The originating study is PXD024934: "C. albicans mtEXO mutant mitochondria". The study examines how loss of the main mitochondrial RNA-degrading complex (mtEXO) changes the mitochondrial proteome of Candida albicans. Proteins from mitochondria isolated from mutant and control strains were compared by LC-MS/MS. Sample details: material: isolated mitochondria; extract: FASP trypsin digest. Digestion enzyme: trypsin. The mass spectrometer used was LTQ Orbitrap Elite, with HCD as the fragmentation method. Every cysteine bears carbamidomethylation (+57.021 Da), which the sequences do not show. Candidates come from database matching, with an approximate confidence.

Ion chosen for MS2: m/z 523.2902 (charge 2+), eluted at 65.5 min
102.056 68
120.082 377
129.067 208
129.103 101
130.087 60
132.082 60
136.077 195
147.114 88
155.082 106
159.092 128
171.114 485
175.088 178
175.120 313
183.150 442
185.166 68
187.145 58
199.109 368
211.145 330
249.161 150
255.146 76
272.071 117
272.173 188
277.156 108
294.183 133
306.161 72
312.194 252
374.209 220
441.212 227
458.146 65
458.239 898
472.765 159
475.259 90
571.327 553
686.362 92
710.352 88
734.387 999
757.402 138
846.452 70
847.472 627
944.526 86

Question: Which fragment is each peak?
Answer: {"y1 +R": 175.120, "y4 +PGE": 458.239, "y5 +L": 571.327, "y6 +Y": 734.387, "y7 +L": 847.472, "y8 +P": 944.526, "y8 2+": 472.765, "b2 +TP": 199.109, "b3 +L": 312.194, "b4 +Y": 475.259, "y4-NH3": 441.212, "b3-H2O": 294.183, "a2": 171.114, "internal PG": 155.082, "internal PL-CO": 183.150, "internal PL": 211.145, "internal LY-CO": 249.161, "internal LY": 277.156, "internal PLY": 374.209, "imm(E)": 102.056, "imm(Y)": 136.077}

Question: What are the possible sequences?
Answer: TPLYLPGER
Certainty: almost certain, 99%
Not ruled out: n/a